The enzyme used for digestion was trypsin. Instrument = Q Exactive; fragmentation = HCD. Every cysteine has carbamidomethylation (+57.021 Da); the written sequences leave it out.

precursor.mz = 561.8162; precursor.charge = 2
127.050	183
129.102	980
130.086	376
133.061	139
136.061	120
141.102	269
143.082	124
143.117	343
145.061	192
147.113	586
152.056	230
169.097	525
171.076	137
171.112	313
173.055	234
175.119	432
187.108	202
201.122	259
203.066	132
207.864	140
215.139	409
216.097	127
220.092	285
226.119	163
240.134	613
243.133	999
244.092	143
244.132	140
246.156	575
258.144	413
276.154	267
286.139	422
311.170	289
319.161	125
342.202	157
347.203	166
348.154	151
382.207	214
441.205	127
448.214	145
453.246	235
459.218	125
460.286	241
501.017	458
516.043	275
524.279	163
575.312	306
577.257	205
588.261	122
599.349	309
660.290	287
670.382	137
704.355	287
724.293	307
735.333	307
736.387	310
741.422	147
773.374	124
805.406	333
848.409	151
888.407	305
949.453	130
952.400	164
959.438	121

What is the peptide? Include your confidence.
PAAAAAAPAAAAAK
Estimated probability: 99%

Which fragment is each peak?
129.102 -> y1-H2O | 130.086 -> y1-NH3 | 141.102 -> a2 | 147.113 -> y1 | 169.097 -> b2 | 201.122 -> y2-NH3 | 240.134 -> b3 | 311.170 -> b4 | 382.207 -> b5 | 453.246 -> b6 | 524.279 -> b7 | 599.349 -> y7 | 670.382 -> y8 | 741.422 -> y9

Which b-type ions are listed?
b2, b3, b4, b5, b6 and b7.